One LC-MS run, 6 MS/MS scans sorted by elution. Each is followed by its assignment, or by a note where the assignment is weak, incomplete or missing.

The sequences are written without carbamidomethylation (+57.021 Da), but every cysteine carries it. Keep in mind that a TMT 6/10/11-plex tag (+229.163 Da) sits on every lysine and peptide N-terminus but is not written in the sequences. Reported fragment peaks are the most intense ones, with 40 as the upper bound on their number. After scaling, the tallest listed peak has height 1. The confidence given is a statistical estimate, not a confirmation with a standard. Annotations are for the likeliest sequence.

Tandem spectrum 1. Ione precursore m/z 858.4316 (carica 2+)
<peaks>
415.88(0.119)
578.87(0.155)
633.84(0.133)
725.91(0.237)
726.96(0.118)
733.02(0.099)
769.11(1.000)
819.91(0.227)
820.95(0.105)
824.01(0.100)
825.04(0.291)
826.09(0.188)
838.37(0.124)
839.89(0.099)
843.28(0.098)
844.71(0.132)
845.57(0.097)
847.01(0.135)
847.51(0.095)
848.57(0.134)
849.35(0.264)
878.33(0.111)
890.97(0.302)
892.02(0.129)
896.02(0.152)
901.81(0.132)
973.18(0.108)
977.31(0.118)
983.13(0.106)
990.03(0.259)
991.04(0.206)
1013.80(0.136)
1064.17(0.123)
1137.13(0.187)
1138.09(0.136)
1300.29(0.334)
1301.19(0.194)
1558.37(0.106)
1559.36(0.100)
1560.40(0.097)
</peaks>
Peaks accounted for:
1300.29  y11
890.97  y8
825.04  b4
849.35  parent-H2O^2
990.03  y9
725.91  b3
819.91  y7
991.04  y9 13C
1301.19  y11 13C
826.09  b4 13C
1137.13  y10
578.87  b2
896.02  b5
1138.09  y10 13C
633.84  y5
892.02  y8 13C
1064.17  b7-H2O
415.88  b1
726.96  b3 13C
983.13  b6
820.95  y7 13C
733.02  y6
What it could be:
1) WYFVASVGQCNR | 99%
Mass error: +2.0 ppm | Bond coverage: 7 of 11 | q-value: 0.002 | Order taken from the database: G8-R12

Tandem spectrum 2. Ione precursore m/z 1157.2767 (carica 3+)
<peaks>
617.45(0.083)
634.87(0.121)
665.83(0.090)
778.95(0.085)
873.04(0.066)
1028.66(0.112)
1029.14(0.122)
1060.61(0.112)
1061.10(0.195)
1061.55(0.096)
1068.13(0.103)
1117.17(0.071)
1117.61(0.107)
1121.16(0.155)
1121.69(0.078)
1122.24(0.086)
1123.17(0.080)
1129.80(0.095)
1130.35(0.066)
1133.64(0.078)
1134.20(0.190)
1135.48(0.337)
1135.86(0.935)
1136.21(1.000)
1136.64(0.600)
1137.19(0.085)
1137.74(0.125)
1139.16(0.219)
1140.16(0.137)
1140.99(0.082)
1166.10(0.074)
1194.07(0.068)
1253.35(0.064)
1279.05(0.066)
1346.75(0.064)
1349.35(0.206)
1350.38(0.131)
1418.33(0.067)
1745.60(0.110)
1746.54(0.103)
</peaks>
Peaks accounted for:
1139.16  b8
1349.35  y9 or b10
1121.16  b8-H2O
1140.16  b8 13C
634.87  y5
1060.61  y16^2 or b17^2
1745.60  y13
1117.61  y17^2
1068.13  b7
1746.54  y13 13C
778.95  b4
617.45  y8^2
1166.10  y18^2
873.04  y13^2
What it could be:
1) SYWLSTTAPLPM(+15.99)MPVAEDEIKPYISR | 50%
2) SYWLSTTAPLPMM(+15.99)PVAEDEIKPYISR | 40%

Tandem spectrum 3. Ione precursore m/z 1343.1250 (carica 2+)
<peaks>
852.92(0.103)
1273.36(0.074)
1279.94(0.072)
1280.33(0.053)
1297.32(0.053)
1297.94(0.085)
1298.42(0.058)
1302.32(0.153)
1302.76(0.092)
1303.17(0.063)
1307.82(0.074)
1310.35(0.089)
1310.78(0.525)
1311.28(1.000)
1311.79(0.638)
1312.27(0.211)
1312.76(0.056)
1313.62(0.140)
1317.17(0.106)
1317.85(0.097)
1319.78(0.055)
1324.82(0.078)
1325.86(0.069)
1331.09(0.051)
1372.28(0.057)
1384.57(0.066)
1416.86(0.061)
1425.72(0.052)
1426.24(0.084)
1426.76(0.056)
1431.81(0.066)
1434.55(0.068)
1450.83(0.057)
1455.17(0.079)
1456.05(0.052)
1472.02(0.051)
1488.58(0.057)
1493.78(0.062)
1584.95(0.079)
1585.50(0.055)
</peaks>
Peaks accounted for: none
What it could be:
1) FTTM(+15.99)PFLFCNVNDVCNFASR | 60%
2) something unlisted | 40%

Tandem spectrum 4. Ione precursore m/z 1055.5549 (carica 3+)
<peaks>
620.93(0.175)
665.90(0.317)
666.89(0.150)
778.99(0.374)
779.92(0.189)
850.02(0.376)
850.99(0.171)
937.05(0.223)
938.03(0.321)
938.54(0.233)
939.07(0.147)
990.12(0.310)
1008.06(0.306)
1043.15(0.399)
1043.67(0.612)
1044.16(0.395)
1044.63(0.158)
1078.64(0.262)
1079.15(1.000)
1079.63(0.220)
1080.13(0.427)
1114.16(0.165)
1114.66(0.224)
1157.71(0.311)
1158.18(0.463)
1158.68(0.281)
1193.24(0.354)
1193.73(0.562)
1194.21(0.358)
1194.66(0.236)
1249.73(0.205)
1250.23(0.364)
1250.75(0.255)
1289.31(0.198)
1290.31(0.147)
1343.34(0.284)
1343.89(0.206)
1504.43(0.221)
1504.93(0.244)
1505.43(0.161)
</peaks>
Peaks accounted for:
1043.67  y18^2
1193.73  y22^2
850.02  b5
778.99  b4
1250.23  y23^2
1194.21  b20^2
938.03  y16^2
665.90  b3
1157.71  y21^2
990.12  b7-H2O
1008.06  b7
1343.34  y24^2
1078.64  y19^2
1114.66  y20^2
937.05  b6
1289.31  b10
779.92  b4 13C
620.93  y5
850.99  b5 13C
666.89  b3 13C
1290.31  b10 13C
What it could be:
1) SYWLASAAPLPMMPLSEEAIRPYVSR | 90%
Mass error: +0.9 ppm | Bond coverage: 10 of 25 | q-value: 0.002 | Order taken from the database: S1-Y2, P9-L10, P11-I20, P22-R26

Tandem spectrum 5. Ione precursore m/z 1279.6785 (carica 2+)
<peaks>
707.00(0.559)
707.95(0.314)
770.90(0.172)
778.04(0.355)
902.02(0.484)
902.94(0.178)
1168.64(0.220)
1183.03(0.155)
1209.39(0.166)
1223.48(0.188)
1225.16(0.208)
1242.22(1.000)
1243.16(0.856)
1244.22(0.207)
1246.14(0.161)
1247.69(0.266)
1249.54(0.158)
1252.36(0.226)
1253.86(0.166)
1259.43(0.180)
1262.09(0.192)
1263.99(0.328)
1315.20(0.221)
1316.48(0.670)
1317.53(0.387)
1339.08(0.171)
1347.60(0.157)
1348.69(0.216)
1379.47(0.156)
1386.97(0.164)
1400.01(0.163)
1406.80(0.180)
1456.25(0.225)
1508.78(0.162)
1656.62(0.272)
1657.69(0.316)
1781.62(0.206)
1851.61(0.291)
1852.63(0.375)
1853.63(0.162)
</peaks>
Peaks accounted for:
1242.22  b9
1243.16  b9 13C
1316.48  y10
707.00  y4
902.02  b5
1317.53  y10 13C
1852.63  b15 13C
778.04  y5
1657.69  y14 13C
707.95  y4 13C
1851.61  b15
1656.62  y14
902.94  b5 13C
What it could be:
1) AFCYMPAGDAQLLLAPSFK | 85%
2) something unlisted | 15%
Mass error: -2.1 ppm | Bond coverage: 4 of 18 | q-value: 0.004 | Order taken from the database: A1-M5, P6-D9, A10-L14, P16-K19

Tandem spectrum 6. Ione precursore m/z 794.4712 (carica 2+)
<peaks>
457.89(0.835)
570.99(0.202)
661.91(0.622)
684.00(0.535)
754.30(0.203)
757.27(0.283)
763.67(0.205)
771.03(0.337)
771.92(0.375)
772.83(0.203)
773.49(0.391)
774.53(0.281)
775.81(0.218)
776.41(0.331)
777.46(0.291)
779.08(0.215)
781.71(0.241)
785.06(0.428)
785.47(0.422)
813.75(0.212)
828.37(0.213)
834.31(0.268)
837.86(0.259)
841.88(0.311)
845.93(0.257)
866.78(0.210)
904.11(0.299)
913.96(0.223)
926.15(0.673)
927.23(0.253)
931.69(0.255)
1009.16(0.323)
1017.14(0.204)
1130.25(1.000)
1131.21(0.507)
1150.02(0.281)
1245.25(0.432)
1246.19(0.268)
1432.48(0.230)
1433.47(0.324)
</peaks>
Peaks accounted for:
1130.25  y9
457.89  b2
926.15  b6
661.91  y5
684.00  b4
1131.21  y9 13C
1245.25  y10
785.06  parent-H2O^2
1009.16  b7-H2O
904.11  y7
1246.19  y10 13C
927.23  b6 13C
779.08  b5-H2O
1017.14  y8
570.99  b3
What it could be:
1) LDLLLETWISR | 90%
Mass error: +2.7 ppm | Bond coverage: 5 of 10 | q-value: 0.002 | Order taken from the database: L5-E6, T7-R11

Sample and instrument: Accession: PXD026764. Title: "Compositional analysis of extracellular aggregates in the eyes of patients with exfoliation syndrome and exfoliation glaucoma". The sample was taken from Homo sapiens. Experimental condition: material: lens capsule; fraction: 40% acetonitrile elution step. Proteins were subjected to digestion with trypsin. MS2 spectra: CID, acquired on Orbitrap Fusion. Low-resolution MS/MS; allow 0.5 m/z on fragment masses.